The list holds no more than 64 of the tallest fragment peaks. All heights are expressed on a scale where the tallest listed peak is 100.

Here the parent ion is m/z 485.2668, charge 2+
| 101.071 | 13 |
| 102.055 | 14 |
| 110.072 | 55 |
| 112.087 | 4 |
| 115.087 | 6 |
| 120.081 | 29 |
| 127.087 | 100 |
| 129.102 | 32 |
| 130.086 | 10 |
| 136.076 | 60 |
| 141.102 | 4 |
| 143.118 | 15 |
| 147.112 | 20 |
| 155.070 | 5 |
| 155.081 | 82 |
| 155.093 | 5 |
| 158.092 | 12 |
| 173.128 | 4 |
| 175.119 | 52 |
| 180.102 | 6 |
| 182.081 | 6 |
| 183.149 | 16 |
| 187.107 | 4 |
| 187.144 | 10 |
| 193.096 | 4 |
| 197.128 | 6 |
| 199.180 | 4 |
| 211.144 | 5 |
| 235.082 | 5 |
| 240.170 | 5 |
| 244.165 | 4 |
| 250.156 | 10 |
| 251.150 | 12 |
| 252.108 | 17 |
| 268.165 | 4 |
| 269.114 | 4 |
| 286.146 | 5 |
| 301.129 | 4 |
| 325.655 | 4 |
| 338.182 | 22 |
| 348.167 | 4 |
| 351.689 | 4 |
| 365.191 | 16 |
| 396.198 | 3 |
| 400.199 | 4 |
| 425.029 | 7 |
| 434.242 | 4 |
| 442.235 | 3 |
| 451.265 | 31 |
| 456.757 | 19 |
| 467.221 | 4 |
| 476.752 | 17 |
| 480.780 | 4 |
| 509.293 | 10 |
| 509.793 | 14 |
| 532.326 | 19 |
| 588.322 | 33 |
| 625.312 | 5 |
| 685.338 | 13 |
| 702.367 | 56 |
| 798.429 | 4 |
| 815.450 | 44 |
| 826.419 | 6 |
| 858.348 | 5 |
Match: GPLNHLYR
Match confidence: 0.99
Calculated monoisotopic mass: 968.5192 Da
Error: -0.2 ppm
Backbone bonds with an ion: 7 of 7
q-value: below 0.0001
Species: Homo sapiens
Measured neutral mass: 968.519 Da
Residues the ladder does not order: none
Peak annotations: imm H at 110.072; imm R-NH3 at 112.087; a2 at 127.087; imm Y at 136.076; b2 at 155.081; y1-NH3 at 158.092; y1 at 175.119; internal-PL-CO at 183.149; internal-PL at 211.144; a3 at 240.170; b3-H2O at 250.156; internal-HL at 251.150; internal-NH at 252.108; b3 at 268.165; y2 at 338.182; y5^2 at 351.689; internal-LNH at 365.191; y3-NH3 at 434.242; y3 at 451.265; y7^2 at 456.757; precursor-NH3^2 at 476.752; y4 at 588.322; y5-NH3 at 685.338; y5 at 702.367; y6-NH3 at 798.429; y6 at 815.450

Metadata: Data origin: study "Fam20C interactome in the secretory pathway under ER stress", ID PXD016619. The sample analysed here came from Homo sapiens. Sample details: strain: HepG2; material: cells; genotype: FLAG-tagged Fam20C overexpression; extract: anti-FLAG immunoprecipitation, in-gel digest. The protease used was trypsin. Fragmentation: HCD; instrument: Q Exactive.